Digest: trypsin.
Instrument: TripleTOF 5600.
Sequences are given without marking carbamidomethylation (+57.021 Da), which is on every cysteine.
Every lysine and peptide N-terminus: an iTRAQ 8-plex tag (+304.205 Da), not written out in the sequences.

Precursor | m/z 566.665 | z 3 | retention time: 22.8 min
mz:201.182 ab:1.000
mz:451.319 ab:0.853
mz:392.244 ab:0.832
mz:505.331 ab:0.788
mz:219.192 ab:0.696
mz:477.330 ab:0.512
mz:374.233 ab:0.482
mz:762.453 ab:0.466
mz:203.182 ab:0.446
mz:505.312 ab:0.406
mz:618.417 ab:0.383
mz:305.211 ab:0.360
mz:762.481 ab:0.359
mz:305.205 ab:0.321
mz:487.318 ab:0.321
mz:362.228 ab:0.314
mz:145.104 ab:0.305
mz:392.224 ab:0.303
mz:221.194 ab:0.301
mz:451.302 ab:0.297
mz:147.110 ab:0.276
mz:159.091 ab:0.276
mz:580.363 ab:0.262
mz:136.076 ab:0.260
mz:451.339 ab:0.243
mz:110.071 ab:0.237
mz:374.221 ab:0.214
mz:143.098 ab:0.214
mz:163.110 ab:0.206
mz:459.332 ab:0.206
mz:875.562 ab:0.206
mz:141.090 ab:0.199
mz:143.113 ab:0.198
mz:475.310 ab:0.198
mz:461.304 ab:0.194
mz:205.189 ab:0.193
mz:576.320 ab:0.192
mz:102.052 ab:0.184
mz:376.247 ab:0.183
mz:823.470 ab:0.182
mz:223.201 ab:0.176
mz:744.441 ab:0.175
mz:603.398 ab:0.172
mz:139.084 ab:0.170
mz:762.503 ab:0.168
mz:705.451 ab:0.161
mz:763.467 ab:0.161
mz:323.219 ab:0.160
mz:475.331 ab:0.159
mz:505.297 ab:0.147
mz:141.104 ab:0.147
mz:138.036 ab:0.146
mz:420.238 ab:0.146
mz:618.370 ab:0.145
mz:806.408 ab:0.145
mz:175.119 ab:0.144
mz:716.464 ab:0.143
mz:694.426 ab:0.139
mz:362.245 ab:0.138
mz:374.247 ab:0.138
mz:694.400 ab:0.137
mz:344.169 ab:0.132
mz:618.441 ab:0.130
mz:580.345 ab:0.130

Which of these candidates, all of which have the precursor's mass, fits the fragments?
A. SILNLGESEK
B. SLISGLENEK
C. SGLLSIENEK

The answer is B, SLISGLENEK.

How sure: firm, 99%
Peak annotations: 305.211 whole tag; 392.244 b1; 451.319 y1; 477.330 a2; 487.318 b2-H2O; 505.331 b2; 580.363 y2; 618.417 b3; 694.400 y3; 705.451 b4; 744.441 b5-H2O; 762.453 b5; 806.408 y4-NH3; 875.562 b6